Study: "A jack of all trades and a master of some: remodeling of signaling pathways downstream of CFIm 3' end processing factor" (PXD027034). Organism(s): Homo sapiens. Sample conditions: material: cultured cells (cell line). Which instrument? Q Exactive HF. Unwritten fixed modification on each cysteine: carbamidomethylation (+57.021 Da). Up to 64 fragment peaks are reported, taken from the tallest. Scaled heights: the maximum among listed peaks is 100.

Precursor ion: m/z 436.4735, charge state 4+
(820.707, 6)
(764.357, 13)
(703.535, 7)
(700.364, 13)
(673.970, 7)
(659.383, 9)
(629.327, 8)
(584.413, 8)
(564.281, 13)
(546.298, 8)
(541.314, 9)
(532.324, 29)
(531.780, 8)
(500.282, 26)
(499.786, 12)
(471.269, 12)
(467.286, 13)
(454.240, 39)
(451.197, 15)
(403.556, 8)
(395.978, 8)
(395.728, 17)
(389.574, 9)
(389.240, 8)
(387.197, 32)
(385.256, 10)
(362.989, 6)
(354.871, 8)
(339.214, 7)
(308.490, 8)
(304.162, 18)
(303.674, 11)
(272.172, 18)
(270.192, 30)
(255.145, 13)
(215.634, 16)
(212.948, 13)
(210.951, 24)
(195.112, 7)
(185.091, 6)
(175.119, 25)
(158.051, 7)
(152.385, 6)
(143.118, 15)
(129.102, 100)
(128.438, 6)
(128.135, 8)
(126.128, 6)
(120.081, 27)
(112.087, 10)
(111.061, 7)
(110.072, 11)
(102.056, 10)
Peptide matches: no reliable match